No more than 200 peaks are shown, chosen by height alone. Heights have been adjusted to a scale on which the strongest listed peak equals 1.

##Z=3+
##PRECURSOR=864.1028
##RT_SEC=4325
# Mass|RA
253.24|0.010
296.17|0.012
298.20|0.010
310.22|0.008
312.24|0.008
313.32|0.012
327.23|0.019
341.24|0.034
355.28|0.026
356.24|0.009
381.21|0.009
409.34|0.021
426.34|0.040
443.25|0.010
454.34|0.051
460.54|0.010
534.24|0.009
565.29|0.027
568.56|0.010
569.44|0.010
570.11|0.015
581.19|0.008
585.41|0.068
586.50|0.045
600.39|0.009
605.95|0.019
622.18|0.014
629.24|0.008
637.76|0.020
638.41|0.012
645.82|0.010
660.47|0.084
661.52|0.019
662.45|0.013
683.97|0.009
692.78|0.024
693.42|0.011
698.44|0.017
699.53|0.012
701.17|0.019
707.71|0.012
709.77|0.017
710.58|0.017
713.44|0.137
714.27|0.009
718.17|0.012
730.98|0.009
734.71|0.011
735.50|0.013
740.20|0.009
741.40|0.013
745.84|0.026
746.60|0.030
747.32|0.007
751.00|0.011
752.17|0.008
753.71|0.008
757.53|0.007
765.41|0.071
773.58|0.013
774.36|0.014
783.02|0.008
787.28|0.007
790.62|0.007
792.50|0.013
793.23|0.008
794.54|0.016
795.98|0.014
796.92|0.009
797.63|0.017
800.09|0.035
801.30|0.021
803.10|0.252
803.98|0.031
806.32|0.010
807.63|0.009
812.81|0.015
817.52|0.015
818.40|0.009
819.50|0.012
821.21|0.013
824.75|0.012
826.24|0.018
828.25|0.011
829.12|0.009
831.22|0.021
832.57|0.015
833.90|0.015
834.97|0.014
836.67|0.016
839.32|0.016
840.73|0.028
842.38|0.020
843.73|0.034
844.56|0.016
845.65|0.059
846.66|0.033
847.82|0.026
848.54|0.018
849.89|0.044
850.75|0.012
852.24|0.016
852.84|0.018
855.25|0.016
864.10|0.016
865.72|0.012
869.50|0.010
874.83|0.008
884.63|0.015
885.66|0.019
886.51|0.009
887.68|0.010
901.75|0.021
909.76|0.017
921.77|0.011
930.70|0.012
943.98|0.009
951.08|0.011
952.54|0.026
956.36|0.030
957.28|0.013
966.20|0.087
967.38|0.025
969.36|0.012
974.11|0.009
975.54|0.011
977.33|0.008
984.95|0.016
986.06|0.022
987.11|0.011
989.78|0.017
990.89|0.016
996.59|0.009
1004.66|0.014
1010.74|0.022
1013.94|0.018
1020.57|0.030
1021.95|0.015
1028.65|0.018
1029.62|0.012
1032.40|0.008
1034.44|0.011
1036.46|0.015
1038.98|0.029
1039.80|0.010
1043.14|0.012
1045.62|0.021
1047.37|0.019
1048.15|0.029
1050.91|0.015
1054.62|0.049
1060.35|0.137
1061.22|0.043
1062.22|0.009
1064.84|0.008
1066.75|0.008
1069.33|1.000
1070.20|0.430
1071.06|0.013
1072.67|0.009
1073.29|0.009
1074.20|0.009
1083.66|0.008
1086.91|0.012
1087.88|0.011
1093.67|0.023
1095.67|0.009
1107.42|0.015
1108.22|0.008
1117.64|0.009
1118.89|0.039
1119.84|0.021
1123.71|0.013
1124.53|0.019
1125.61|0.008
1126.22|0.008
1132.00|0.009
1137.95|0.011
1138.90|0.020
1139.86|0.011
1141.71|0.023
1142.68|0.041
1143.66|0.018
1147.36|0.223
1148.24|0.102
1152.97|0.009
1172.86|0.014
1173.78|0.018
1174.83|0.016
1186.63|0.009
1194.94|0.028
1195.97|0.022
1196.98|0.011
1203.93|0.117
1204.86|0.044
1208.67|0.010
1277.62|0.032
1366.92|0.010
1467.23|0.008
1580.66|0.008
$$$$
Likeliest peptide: ALIGVPEHISFTDLASQLPPSFGR plus a calcium ion in place of two protons (+37.947 Da), site not determined (0.90)
Protein match: Ribosomal protein L30 ferredoxin-like fold domain-containing protein (Tb09.211.0230, Q38ED8)
Measured neutral mass: 2589.287 Da
Fragment ions: 660.47 y6+, 831.22 y15++, 1020.57 y18++, 1069.33 y19++, 1147.36 y21++, 1203.93 y22++, 803.10 y22+++, 355.28 b4+, 454.34 b5+, 409.34 b8++, 845.65 b16++, 966.20 b18++, 426.34 a5+, 713.44 y19+++ or y13++, 1060.35 y19-H2O++ or y19-NH3++, 356.24 b4+ iso1, 661.52 y6+ iso1

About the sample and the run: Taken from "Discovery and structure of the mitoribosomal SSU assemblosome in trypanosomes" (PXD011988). The sample is from Trypanosoma brucei brucei TREU927. Recorded for this sample: strain: TREU927; material: affinity-purified mitoribosomal small subunit assembly intermediate. The digest was prepared with trypsin. The spectra were recorded on LTQ Orbitrap Elite. The fragment scans are low resolution (about ±0.5 m/z).